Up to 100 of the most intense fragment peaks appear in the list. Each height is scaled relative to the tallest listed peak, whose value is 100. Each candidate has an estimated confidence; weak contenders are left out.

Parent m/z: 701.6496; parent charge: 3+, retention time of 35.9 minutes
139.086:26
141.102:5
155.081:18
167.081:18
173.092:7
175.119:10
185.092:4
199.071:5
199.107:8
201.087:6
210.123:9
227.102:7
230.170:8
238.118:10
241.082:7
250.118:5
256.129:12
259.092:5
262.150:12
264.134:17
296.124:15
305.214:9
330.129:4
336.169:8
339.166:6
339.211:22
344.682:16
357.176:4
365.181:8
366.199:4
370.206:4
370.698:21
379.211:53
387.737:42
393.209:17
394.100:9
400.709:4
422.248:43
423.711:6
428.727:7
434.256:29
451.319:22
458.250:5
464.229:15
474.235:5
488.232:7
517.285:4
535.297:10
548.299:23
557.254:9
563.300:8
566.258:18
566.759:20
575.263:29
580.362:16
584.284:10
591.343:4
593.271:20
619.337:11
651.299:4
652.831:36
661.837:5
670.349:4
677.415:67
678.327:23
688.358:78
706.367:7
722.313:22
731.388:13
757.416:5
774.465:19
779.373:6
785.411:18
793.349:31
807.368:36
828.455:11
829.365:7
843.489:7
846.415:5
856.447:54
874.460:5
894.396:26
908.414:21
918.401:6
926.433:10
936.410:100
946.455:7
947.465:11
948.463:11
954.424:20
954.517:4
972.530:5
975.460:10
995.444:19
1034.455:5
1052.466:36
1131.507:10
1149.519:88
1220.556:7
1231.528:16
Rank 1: [TMTpro]-ENAS[Phospho]PAPGTTAEEAMSR
Match confidence: very high
Close rivals: -
Modified residues: a TMTpro tag on the N-terminus and phosphorylation on S4 | Chemical formula: C76[13C]7H137N22[15N]2O35PS | Precursor mass error: -2.0 ppm | Cleavages seen: 14 of 16 | Measured neutral mass: 2101.927 Da
Ions assigned: int. PG 155.081 | int. TA 173.092 | y_1 175.119 | int. AE 201.087 | int. PGT-H2O 238.118 | int. EE-H2O 241.082 | int. PGT 256.129 | int. EE 259.092 | y_2 262.150 | whole tag 305.214 | int. AEE 330.129 | int. PGTT 357.176 | b_1 434.256 | y_4 464.229 | b_2 548.299 | int. PGTTAE 557.254 | y_11-H2O^2+ 566.258 | y_11-H2O^2+ isotope 566.759 | y_11^2+ 575.263 | a_3 591.343 | y_5 593.271 | b_3 619.337 | b_4-H3PO4 688.358 | y_6 722.313 | b_5-H3PO4 785.411 | y_7 793.349 | b_6-H3PO4 856.447 | y_8 894.396 | a_6 926.433 | b_6-H2O 936.410 | b_6 954.424 | y_9 995.444 | b_7-NH3 1034.455 | y_10 1052.466 | y_11-H2O 1131.507 | y_11 1149.519 | y_12 1220.556

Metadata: The analysed material came from Homo sapiens. The sample: run type: fraction series; extract: Fe-NTA phosphopeptide enrichment; fraction: 17. Protease: trypsin. Recorded with HCD fragmentation (instrument: Orbitrap Ascend).